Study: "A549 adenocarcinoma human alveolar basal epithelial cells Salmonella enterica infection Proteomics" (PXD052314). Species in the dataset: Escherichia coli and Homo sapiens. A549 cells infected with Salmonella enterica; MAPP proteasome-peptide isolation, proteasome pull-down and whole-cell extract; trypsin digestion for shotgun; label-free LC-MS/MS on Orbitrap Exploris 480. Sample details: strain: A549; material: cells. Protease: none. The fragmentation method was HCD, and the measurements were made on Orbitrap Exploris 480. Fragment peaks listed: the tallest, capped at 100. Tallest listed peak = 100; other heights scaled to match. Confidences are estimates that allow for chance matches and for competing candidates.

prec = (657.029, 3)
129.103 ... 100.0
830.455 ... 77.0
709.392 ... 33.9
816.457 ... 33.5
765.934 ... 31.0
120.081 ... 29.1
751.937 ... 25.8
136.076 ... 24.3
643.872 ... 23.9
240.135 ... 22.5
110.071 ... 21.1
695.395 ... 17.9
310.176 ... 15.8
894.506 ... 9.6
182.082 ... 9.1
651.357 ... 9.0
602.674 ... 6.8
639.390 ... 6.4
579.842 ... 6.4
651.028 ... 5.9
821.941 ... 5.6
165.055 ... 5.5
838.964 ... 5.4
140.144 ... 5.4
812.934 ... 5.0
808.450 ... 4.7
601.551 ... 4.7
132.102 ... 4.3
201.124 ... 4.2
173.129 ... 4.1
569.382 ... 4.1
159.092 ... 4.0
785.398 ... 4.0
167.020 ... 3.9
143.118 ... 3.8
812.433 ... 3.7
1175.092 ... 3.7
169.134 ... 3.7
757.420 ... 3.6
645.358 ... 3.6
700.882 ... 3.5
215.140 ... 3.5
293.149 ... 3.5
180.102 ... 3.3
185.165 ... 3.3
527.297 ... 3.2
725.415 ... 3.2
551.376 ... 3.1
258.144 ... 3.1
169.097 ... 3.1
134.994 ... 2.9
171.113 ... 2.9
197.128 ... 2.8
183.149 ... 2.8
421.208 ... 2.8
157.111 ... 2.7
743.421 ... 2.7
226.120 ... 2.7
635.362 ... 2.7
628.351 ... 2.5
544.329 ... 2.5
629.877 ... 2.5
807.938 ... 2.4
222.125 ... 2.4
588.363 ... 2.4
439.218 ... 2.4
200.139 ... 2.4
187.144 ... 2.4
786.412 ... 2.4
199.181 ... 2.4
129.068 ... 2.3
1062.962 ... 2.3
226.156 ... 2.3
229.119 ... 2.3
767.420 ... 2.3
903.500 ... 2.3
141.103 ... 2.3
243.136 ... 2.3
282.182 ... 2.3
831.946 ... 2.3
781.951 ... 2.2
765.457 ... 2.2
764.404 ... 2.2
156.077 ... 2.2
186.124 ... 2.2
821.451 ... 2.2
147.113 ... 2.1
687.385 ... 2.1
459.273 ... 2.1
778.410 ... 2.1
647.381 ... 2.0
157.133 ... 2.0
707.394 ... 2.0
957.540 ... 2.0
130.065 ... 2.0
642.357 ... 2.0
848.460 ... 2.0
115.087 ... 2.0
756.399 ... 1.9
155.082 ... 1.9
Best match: RYILTNRGIAQMLEKY (99%)
Modifications: none; Formula: C88H145N25O24S; Calculated mass: 1968.0615 Da; Bonds covered: 8 of 15; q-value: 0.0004; Protein: Casein kinase II subunit beta (CSNK2B, P67870); Protein positions: 86-101; Species: Homo sapiens; Precursor neutral mass: 1968.065 Da; Order not fixed by the main ion series: R1-R7, G8-I9
Labelled peaks: 136.076: immonium Y | 143.118: int. GI-CO | 171.113: int. GI | 182.082: y1 | 187.144: int. LT-CO | 197.128: int. LT-H2O | 215.140: int. LT | 240.135: int. EK-H2O | 243.136: int. LE | 258.144: int. EK | 293.149: y2-NH3 | 310.176: y2 | 421.208: y3-H2O | 439.218: y3 | 459.273: b7 2+ | 544.329: b9 2+ | 579.842: b10 2+ | 635.362: b11-NH3 2+ | 643.872: b11 2+ | 651.028: p-H2O 3+ | 651.357: p-NH3 3+ | 700.882: b12-NH3 2+ | 709.392: b12 2+ | 743.421: b6-H2O | 757.420: b13-NH3 2+ | 765.934: b13 2+ | 816.457: y14-H2O 2+ | 821.451: b14-H2O 2+ | 821.941: b14-NH3 2+ | 830.455: b14 2+ | 894.506: b15 2+